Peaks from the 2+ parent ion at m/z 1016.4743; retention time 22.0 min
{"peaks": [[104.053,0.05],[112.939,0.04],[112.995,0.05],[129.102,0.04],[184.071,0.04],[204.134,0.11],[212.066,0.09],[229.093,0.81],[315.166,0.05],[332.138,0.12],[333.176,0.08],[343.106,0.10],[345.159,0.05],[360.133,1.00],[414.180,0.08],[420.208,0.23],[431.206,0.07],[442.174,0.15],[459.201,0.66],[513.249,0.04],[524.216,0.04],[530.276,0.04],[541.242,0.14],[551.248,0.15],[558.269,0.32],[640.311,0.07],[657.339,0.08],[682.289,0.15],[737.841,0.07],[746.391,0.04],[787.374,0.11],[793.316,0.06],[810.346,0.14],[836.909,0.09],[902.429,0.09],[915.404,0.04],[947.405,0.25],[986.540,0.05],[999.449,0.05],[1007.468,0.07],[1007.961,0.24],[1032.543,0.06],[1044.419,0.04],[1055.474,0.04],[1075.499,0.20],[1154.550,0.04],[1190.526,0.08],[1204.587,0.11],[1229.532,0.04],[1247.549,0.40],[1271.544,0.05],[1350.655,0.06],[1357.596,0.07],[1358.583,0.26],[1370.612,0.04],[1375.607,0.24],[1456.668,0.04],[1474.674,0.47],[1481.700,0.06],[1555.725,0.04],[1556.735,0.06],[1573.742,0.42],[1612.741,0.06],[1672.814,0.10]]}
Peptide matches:
* NNMVVVQGDKHQMMSEGK, probability 0.99
Modified residues: none; Formula: C82H138N26O28S3; Calculated monoisotopic mass: 2030.9336 Da; Precursor mass error: +0.2 ppm; Cleavages seen: 15 of 17; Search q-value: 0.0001; Observed mass: 2030.934 Da
Matched peaks: 204.134 y2 +GK | 333.176 y3 +E | 420.208 y4 +S | 551.248 y5 +M | 682.289 y6 +M | 810.346 y7 +Q | 947.405 y8 +H | 1075.499 y9 +K | 1190.526 y10 +D | 1247.549 y11 +G | 1375.607 y12 +Q | 1474.674 y13 +V | 737.841 y13++ | 1573.742 y14 +V | 787.374 y14++ | 1672.814 y15 +V | 836.909 y15++ | 902.429 y16++ +M | 229.093 b2 +NN | 360.133 b3 +M | 459.201 b4 +V | 558.269 b5 +V | 657.339 b6 +V | 1350.655 b12 | 1481.700 b13 +M | 1612.741 b14 +M | 129.102 y1-H2O | 315.166 y3-H2O | 793.316 y7-NH3 | 1229.532 y11-H2O | 1357.596 y12-H2O | 1358.583 y12-NH3 | 1456.668 y13-H2O | 1555.725 y14-H2O | 212.066 b2-NH3 | 343.106 b3-NH3 | 442.174 b4-NH3 | 541.242 b5-NH3 | 640.311 b6-NH3 | 1204.587 b11-H2O | 332.138 a3 | 431.206 a4 | 530.276 a5 | 1007.468 precursor-H2O++ | 1007.961 precursor-NH3++ | 345.159 internal NMV | 104.053 imm. M | 1556.735 y14-H2O iso1

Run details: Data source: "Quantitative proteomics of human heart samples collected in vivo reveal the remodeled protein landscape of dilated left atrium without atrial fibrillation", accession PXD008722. The sample material stems from Homo sapiens. Recorded for this sample: material: right atrium biopsy; clinical group: mitral valve regurgitation; fraction: 4. Cleavage enzyme: trypsin. Spectra were acquired by HCD fragmentation; the instrument was Q Exactive.